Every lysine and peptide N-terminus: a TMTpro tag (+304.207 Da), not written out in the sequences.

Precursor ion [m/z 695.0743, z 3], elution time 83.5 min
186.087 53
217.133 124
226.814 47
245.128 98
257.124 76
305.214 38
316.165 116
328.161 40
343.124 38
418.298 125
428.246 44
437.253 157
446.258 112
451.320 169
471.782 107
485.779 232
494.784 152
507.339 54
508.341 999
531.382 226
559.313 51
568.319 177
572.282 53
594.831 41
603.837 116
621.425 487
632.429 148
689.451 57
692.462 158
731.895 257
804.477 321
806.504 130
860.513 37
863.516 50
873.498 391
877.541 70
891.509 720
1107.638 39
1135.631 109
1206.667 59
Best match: LLTGDSPFAANALGK, 99%
Calculated mass: 2082.1970 Da | Precursor error: +1.9 ppm | Bond coverage: 13 of 14 | Measured neutral mass: 2082.201 Da
Ions assigned:
186.087 53 internal-AN
217.133 124 internal-PF-CO
226.814 47 none
245.128 98 internal-PF
257.124 76 internal-AAN
305.214 38 intact tag
316.165 116 internal-PFA
328.161 40 internal-AANA
343.124 38 none
418.298 125 b1
428.246 44 none
437.253 157 none
446.258 112 none
451.320 169 y1
471.782 107 none
485.779 232 none
494.784 152 none
507.339 54 none
508.341 999 y2
531.382 226 b2
559.313 51 none
568.319 177 none
572.282 53 internal-PFAANA
594.831 41 none
603.837 116 none
621.425 487 y3
632.429 148 b3
689.451 57 b4
692.462 158 y4
731.895 257 none
804.477 321 b5
806.504 130 y5
860.513 37 y6-NH3
863.516 50 a6
873.498 391 b6-H2O
877.541 70 y6
891.509 720 b6
1107.638 39 a8
1135.631 109 b8
1206.667 59 b9

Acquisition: Proteins were cut into peptides with trypsin. Measured on Orbitrap Fusion Lumos.